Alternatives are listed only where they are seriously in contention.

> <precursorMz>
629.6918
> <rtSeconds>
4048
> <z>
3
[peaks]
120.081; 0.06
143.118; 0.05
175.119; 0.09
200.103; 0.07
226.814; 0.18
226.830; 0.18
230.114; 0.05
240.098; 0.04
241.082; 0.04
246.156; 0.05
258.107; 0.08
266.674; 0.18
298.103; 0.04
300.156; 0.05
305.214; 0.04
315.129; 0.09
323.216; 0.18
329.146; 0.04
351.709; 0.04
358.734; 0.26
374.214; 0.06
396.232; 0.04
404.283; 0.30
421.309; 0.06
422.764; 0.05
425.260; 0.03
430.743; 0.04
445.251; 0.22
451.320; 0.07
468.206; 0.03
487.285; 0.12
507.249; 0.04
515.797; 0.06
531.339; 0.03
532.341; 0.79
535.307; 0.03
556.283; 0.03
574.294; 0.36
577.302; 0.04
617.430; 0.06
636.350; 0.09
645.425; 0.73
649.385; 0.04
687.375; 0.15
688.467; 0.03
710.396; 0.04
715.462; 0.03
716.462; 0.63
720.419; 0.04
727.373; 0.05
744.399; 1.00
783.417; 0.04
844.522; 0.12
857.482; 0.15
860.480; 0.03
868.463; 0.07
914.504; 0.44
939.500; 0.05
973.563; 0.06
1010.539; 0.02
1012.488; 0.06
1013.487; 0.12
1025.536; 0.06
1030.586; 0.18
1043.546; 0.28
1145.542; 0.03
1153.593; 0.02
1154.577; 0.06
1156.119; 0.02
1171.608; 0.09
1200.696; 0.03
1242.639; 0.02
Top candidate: [+304.2071]-VQLAQEGLGIEAQAR [99%]
Modifications: a TMTpro tag on the N-terminus
Theoretical neutral mass: 1886.0546 Da
Error: -0.6 ppm
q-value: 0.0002
Order not fixed by the main ion series: none
Peaks accounted for: y1 at 175.12, int AQ at 200.10, int QE-CO at 230.11, int QE-H2O at 240.10, y2 at 246.16, int QE at 258.11, int EGL at 300.16, whole tag at 305.21, int QEG at 315.13, int AQE at 329.15, y3 at 374.21, b1 at 404.28, y4 at 445.25, b2 at 532.34, y5-H2O at 556.28, y5 at 574.29, y11-H2O^2 at 577.30, a3 at 617.43, b3 at 645.43, y6 at 687.38, a4 at 688.47, b4 at 716.46, y7-NH3 at 727.37, y7 at 744.40, b5 at 844.52, y8 at 857.48, y9 at 914.50, b6 at 973.56, y10-H2O at 1025.54, b7 at 1030.59, y10 at 1043.55, y11-H2O at 1153.59, y11-NH3 at 1154.58, y11 at 1171.61, b9 at 1200.70, y12 at 1242.64
Probably mixed in: [+304.2071]-GLSSAASAASAAVDHIR (3+, m/z 630.01): y3 at 425.26, b4 at 649.39, y6 at 710.40, b5 at 720.42, y8 at 868.46, y9 at 939.50, y10 at 1010.54

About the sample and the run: Protein cleavage by trypsin. Measured on Orbitrap Fusion Lumos.